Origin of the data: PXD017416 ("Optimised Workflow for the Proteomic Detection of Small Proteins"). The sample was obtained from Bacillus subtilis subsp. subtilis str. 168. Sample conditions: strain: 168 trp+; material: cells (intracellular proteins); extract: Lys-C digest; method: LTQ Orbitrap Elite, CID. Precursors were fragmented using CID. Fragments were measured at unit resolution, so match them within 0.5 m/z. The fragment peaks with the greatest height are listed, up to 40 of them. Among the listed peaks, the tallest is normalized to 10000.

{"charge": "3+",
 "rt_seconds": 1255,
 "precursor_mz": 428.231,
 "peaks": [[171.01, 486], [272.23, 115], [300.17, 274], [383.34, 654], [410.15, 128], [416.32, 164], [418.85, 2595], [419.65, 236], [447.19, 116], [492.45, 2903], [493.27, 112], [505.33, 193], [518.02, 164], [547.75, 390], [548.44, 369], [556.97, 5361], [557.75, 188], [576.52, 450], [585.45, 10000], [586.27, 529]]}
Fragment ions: 171.01 [b2]; 300.17 [b3]; 383.34 [y6^2]; 418.85 [y7^2]; 492.45 [y8^2]; 547.75 [y9-H2O^2]; 556.97 [y9^2]; 585.45 [y10^2]
Possible identities:
* LGEFAPTRTYK | 0.99
PTMs: none
Monoisotopic mass: 1281.6717 Da
Share of listed intensity explained: 89%
Cleavages seen: 5 of 10
Source protein: Small ribosomal subunit protein uS19 (rpsS, P21476)
Position in protein: 71-81
Protein's organism: Bacillus subtilis
Residues whose order the peaks leave open: P6-K11